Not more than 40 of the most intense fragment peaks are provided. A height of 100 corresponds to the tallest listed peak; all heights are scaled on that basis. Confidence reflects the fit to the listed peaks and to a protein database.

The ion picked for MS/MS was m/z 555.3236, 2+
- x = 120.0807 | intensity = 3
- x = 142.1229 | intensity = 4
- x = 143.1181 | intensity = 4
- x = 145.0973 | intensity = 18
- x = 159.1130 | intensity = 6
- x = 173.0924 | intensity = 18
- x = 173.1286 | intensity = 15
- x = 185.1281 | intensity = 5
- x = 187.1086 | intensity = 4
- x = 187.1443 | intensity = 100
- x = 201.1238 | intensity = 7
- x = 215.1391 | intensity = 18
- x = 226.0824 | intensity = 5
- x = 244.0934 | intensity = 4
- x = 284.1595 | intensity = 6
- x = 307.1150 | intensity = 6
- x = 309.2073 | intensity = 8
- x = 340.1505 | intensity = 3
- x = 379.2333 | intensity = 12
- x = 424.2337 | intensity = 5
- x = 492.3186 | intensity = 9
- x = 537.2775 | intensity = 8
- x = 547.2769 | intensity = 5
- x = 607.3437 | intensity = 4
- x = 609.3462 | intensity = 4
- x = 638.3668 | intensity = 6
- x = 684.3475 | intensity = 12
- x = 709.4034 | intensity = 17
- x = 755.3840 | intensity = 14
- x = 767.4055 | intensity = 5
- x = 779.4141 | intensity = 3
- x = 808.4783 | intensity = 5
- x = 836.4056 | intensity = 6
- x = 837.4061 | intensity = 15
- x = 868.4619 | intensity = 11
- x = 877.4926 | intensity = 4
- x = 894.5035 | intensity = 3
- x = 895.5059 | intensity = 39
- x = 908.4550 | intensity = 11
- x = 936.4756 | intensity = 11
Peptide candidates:
  TISVATLDGTK[Label:2H(4)] (prob. 0.99)
Molecular formula: C47H80[2H]4N12O18; Calculated mass: 1108.6278 Da; Precursor mass error: +4.4 ppm; Bond coverage: 6 of 10; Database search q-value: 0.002; Source protein: Very low-density lipoprotein receptor (VLDLR, P98155); Measured neutral mass: 1108.633 Da
Fragment matches:
- x = 120.0807 | intensity = 3 | id = ?
- x = 142.1229 | intensity = 4 | id = ?
- x = 143.1181 | intensity = 4 | id = ?
- x = 145.0973 | intensity = 18 | id = int(AT-CO)
- x = 159.1130 | intensity = 6 | id = int(SV-CO)
- x = 173.0924 | intensity = 18 | id = int(AT)
- x = 173.1286 | intensity = 15 | id = int(IS-CO)
- x = 185.1281 | intensity = 5 | id = ?
- x = 187.1086 | intensity = 4 | id = int(SV)
- x = 187.1443 | intensity = 100 | id = a2
- x = 201.1238 | intensity = 7 | id = int(IS)
- x = 215.1391 | intensity = 18 | id = b2
- x = 226.0824 | intensity = 5 | id = ?
- x = 244.0934 | intensity = 4 | id = ?
- x = 284.1595 | intensity = 6 | id = b3-H2O
- x = 307.1150 | intensity = 6 | id = ?
- x = 309.2073 | intensity = 8 | id = y3
- x = 340.1505 | intensity = 3 | id = ?
- x = 379.2333 | intensity = 12 | id = ?
- x = 424.2337 | intensity = 5 | id = y4
- x = 492.3186 | intensity = 9 | id = ?
- x = 537.2775 | intensity = 8 | id = ?
- x = 547.2769 | intensity = 5 | id = ?
- x = 607.3437 | intensity = 4 | id = ?
- x = 609.3462 | intensity = 4 | id = ?
- x = 638.3668 | intensity = 6 | id = y6
- x = 684.3475 | intensity = 12 | id = ?
- x = 709.4034 | intensity = 17 | id = y7
- x = 755.3840 | intensity = 14 | id = ?
- x = 767.4055 | intensity = 5 | id = ?
- x = 779.4141 | intensity = 3 | id = ?
- x = 808.4783 | intensity = 5 | id = y8
- x = 836.4056 | intensity = 6 | id = ?
- x = 837.4061 | intensity = 15 | id = ?
- x = 868.4619 | intensity = 11 | id = ?
- x = 877.4926 | intensity = 4 | id = y9-H2O
- x = 894.5035 | intensity = 3 | id = ?
- x = 895.5059 | intensity = 39 | id = y9
- x = 908.4550 | intensity = 11 | id = ?
- x = 936.4756 | intensity = 11 | id = ?

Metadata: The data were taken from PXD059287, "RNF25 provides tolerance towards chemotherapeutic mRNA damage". The sample was taken from Homo sapiens. Protease: trypsin. Spectra were acquired by HCD fragmentation; the instrument was Q Exactive Plus.